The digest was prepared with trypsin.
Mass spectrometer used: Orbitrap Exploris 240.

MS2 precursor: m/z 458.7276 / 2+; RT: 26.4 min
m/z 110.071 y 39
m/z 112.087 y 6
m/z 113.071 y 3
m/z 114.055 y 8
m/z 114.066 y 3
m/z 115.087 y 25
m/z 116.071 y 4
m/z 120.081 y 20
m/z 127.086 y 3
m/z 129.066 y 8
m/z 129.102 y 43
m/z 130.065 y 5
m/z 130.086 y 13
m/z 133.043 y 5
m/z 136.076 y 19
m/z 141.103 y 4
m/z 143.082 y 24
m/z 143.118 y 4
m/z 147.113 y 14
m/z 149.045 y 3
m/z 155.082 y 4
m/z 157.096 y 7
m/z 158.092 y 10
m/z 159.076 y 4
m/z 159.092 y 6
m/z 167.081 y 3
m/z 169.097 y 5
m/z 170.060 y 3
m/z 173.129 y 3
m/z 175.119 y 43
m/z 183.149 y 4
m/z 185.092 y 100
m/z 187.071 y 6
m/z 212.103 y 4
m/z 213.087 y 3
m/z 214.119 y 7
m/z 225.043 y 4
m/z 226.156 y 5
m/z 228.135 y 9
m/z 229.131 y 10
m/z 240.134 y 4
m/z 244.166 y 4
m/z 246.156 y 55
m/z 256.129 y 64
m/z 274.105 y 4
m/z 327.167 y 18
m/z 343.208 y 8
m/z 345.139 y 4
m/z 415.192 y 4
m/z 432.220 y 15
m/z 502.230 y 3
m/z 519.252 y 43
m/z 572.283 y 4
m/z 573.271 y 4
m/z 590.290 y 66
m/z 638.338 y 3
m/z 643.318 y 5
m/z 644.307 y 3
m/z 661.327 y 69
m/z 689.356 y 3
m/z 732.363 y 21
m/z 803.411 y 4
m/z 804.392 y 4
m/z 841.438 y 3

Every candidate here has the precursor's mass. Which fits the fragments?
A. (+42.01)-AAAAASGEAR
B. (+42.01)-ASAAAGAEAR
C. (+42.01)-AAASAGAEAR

A
Match counts for b and y ions: 11 for A, 4 for B and 8 for C.

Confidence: confident
What each peak is:
112.087: imm. R-NH3
114.055: b1
115.087: int. AA-CO
143.082: int. AA
157.096: a2
158.092: y1-NH3
159.076: int. AS
167.081: b2-H2O
175.119: y1
185.092: b2
187.071: int. GE
214.119: int. AAA
228.135: a3
229.131: y2-NH3
246.156: y2
256.129: b3
274.105: int. SGE
327.167: b4
345.139: int. ASGE
415.192: y4-NH3
432.220: y4
502.230: y5-NH3
519.252: y5
572.283: y6-H2O
590.290: y6
643.318: y7-H2O
661.327: y7
732.363: y8